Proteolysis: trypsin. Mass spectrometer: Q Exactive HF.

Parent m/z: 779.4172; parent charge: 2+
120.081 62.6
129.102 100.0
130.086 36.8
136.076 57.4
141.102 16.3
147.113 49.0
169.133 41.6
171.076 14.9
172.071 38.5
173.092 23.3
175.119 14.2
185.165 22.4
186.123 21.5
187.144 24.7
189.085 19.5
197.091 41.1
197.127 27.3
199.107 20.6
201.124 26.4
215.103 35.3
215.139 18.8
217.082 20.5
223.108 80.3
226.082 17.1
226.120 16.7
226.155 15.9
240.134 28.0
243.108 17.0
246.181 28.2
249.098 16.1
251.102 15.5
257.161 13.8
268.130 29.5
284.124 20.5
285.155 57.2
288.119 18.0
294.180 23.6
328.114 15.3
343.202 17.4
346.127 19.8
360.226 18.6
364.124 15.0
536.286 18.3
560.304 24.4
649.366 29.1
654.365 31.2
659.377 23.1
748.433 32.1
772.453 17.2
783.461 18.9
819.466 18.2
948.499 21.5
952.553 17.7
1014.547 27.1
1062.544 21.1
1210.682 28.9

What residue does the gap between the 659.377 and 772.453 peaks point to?
Measured gap 113.076 versus residue mass 113.084: a match to leucine or isoleucine (L/I).

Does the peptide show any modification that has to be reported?
None.

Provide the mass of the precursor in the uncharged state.
From (m/z − 1.00728) × 2 we get 1556.820 Da.

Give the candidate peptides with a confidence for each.
SYPPVNQLVAENVK (0.99)

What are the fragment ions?
147.113 y1; 246.181 y2; 360.226 y3; 560.304 y5; 659.377 y6; 772.453 y7; 1014.547 y9; 1210.682 y11; 654.365 y12^2+; 251.102 b2; 129.102 y1-H2O; 130.086 y1-NH3; 343.202 y3-NH3; 223.108 a2; 294.180 internal PPV; 536.286 internal PPVNQ; 649.366 internal PPVNQL; 136.076 Imm-Y

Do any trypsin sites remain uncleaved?
No missed sites.

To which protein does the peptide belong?
UPF0619 GPI-anchored membrane protein AFUA_3G00880 (CNMCM8927_001302, A0AAN5YHD3, Aspergillus lentulus), residues 57 to 70; it is shared, with other genes numbering 1.

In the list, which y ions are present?
y1, y2, y3, y5, y6, y7, y9, y11 and y12.

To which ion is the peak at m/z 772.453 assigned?
You are looking at y7 at m/z 772.453, which corresponds to the last 7 residues (LVAENVK), charge 1+.